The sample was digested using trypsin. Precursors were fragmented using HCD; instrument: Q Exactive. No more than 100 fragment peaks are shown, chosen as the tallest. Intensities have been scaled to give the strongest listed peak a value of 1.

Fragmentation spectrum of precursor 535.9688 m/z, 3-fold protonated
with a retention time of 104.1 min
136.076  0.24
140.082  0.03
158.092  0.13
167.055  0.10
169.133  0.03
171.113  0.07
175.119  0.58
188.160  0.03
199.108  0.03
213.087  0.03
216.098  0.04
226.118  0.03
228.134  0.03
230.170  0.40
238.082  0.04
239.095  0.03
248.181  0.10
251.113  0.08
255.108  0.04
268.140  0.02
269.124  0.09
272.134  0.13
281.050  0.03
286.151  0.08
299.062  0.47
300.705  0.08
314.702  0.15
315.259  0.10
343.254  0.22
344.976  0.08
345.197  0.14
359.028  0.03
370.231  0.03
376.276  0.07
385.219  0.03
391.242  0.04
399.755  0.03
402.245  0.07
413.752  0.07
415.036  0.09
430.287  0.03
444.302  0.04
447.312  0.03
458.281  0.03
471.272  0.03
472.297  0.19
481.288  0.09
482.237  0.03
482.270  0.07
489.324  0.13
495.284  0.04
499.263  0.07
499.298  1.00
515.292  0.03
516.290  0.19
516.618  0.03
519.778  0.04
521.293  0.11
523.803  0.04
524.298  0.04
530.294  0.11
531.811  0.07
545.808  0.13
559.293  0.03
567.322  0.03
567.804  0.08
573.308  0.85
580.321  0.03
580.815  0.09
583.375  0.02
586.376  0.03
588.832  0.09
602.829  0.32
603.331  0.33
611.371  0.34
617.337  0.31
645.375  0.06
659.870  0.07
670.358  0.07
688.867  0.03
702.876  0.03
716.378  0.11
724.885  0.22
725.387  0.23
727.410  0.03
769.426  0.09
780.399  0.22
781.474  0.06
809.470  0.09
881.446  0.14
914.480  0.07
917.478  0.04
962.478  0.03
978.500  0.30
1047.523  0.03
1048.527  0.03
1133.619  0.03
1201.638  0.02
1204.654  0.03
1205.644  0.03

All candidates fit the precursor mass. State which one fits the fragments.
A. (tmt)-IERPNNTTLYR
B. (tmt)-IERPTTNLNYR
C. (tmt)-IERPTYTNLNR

(tmt)-IERPTYTNLNR, labeled C. Count the b and y ions that match: 7 for A, 10 for B and 16 for C.

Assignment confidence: 0.99
Explained peaks:
m/z 136.076: immonium Y
m/z 158.092: y1-NH3
m/z 175.119: y1
m/z 230.170: whole tag
m/z 272.134: y2-NH3
m/z 314.702: b3++
m/z 315.259: a1
m/z 343.254: b1
m/z 385.219: y3-NH3
m/z 402.245: y3
m/z 413.752: b5++
m/z 444.302: a2
m/z 472.297: b2
m/z 495.284: b6++
m/z 499.263: y4-NH3
m/z 516.290: y4
m/z 530.294: precursor-NH3+++
m/z 545.808: b7++
m/z 559.293: y9-NH3++
m/z 567.804: y9++
m/z 602.829: b8++
m/z 603.331: b8++ isotope
m/z 611.371: b3-NH3
m/z 617.337: y5
m/z 780.399: y6
m/z 809.470: b5-NH3
m/z 881.446: y7
m/z 978.500: y8
m/z 1204.654: b8